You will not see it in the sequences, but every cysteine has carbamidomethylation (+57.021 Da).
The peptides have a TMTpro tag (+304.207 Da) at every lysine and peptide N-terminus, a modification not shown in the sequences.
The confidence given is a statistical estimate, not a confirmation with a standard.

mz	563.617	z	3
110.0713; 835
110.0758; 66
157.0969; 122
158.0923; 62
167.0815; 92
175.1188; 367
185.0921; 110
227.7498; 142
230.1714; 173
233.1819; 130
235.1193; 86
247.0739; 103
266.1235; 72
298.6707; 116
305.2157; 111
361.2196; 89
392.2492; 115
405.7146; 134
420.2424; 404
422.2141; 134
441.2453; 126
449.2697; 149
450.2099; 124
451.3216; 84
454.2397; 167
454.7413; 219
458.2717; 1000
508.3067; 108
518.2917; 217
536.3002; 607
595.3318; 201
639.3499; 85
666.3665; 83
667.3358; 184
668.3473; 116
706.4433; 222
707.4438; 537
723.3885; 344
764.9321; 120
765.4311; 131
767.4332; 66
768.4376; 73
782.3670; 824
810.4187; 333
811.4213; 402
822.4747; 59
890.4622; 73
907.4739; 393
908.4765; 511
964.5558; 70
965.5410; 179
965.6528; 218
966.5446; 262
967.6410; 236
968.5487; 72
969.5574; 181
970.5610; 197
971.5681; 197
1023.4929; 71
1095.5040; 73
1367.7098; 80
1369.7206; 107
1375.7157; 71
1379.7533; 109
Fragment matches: y1 (175.1188) | y3 (361.2196) | y4 (458.2717) | y5 (595.3318) | y6 (666.3665) | y7 (723.3885) | y8 (810.4187) | y8++ (405.7146) | y9 (907.4739) | y9++ (454.2397) | b1 (392.2492) | b2 (449.2697) | b3 (536.3002) | b4 (667.3358) | b5 (782.3670) | y1-NH3 (158.0923) | y4-NH3 (441.2453) | b3-H2O (518.2917) | a3 (508.3067) | a4 (639.3499) | int(PS-CO) (157.0969) | int(PS-H2O) (167.0815) | int(PS) (185.0921) | int(HP) (235.1193) | int(MD) (247.0739) | int(GAH) (266.1235) | int(PSGAH) (450.2099) | immonium H (110.0713) | intact tag (305.2157)
Suggested sequence: SGSMDPSGAHPSVR
Certainty: 99%
Runners-up: none in contention
Mods: only the fixed ones
Formula: C63[13C]7H114N20[15N]2O24S
Monoisotopic mass: 1687.8273 Da
Share of listed intensity explained: 55%
Cleavages seen: 12 of 13
Species: Homo sapiens
Precursor neutral mass: 1687.829 Da

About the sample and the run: This one is from Homo sapiens. Recorded for this sample: material: cells. Proteolytic enzyme: trypsin. Acquired with HCD fragmentation.